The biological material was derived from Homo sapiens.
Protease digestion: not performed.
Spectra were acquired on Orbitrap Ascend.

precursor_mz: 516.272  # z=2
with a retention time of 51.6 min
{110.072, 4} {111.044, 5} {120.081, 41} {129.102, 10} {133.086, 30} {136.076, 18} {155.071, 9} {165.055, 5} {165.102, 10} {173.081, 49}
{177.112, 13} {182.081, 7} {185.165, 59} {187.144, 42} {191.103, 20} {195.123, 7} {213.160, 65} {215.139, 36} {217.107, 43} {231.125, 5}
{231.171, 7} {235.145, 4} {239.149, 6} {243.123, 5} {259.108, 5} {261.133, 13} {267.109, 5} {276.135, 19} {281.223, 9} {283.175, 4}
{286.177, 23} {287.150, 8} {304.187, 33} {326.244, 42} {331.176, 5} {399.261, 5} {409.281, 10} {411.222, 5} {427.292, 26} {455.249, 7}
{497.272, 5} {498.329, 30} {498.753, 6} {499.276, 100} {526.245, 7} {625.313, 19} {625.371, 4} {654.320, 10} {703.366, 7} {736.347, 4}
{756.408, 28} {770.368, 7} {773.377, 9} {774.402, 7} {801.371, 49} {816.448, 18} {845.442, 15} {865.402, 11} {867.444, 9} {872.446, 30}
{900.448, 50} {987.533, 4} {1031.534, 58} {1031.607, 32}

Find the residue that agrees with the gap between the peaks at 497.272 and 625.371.
It works out to 128.099, which fits lysine (K) (residue mass 128.095).

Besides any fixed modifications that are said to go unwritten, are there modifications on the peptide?
None.

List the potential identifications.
{"FQMKHEVL": "99%"}

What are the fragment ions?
{"231.171": "y2+", "497.272": "y4+", "625.371": "y5+", "756.408": "y6+", "276.135": "b2+", "801.371": "b6+", "900.448": "b7+", "213.160": "y2-H2O+", "867.444": "y7-NH3+", "259.108": "b2-NH3+", "654.320": "b5-H2O+", "773.377": "a6+", "872.446": "a7+", "1031.534": "p+", "526.245": "int MKHE", "110.072": "Imm-H", "120.081": "Imm-F"}

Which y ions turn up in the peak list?
y2, y4, y5 and y6.

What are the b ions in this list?
b2, b6 and b7.

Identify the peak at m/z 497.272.
The peak at m/z 497.272 is the ion y4+, which here means the last 4 residues (HEVL), charge 1+.

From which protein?
cGMP-specific 3',5'-cyclic phosphodiesterase (PDE5A, O76074), residues 588 to 595.